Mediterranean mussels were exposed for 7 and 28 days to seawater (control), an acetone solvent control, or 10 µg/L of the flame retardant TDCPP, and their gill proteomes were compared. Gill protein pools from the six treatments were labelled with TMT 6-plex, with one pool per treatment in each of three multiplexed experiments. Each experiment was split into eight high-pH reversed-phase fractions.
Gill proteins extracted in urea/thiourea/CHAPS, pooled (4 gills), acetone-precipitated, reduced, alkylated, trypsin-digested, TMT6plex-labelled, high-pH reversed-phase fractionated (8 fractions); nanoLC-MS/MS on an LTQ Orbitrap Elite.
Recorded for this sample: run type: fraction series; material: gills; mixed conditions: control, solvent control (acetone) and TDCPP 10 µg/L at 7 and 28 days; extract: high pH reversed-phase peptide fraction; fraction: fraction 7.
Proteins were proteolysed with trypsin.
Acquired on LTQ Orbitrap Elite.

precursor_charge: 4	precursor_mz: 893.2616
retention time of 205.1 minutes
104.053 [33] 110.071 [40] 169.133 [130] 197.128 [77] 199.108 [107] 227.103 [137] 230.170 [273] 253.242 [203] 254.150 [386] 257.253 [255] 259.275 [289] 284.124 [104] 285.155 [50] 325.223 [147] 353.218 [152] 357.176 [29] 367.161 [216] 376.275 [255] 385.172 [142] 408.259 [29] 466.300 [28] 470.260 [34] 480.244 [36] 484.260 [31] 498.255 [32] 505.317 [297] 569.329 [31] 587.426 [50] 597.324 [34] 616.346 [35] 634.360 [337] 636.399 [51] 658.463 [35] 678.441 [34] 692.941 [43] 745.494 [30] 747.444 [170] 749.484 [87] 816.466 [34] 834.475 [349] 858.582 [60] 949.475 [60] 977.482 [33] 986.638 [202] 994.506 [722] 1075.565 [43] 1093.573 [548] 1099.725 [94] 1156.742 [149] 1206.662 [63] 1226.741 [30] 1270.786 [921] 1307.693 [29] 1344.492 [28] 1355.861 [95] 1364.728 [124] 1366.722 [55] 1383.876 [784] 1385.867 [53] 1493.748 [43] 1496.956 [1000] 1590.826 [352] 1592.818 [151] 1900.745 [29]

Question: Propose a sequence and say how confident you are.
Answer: (tmt)-K(tmt)ASLQIGNILPVGVMPEGTIVC(cam)SLEEK(tmt) (very strong)

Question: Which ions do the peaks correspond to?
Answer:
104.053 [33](M immonium) 110.071 [40](?) 169.133 [130](int(PV-CO)) 197.128 [77](int(PV)) 199.108 [107](int(PE-CO)) 227.103 [137](int(PE)) 230.170 [273](intact tag) 253.242 [203](?) 254.150 [386](int(PVG)) 257.253 [255](?) 259.275 [289](?) 284.124 [104](int(PEG)) 285.155 [50](int(IGN)) 325.223 [147](?) 353.218 [152](int(PVGV)) 357.176 [29](?) 367.161 [216](?) 376.275 [255](y1) 385.172 [142](int(PEGT)) 408.259 [29](?) 466.300 [28](?) 470.260 [34](?) 480.244 [36](?) 484.260 [31](int(PVGVM)) 498.255 [32](int(PEGTI)) 505.317 [297](y2) 569.329 [31](?) 587.426 [50](b1) 597.324 [34](int(PEGTIV)) 616.346 [35](y3-H2O) 634.360 [337](y3) 636.399 [51](?) 658.463 [35](b2) 678.441 [34](?) 692.941 [43](?) 745.494 [30](b3) 747.444 [170](y4) 749.484 [87](?) 816.466 [34](y5-H2O) 834.475 [349](y5) 858.582 [60](b4) 949.475 [60](?) 977.482 [33](y6-NH3) 986.638 [202](b5) 994.506 [722](y6) 1075.565 [43](y7-H2O) 1093.573 [548](y7) 1099.725 [94](b6) 1156.742 [149](b7) 1206.662 [63](y8) 1226.741 [30](?) 1270.786 [921](b8) 1307.693 [29](?) 1344.492 [28](?) 1355.861 [95](?) 1364.728 [124](y10) 1366.722 [55](?) 1383.876 [784](b9) 1385.867 [53](?) 1493.748 [43](?) 1496.956 [1000](b10) 1590.826 [352](y12) 1592.818 [151](?) 1900.745 [29](?)

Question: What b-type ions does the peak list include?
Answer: b1, b2, b3, b4, b5, b6, b7, b8, b9 and b10.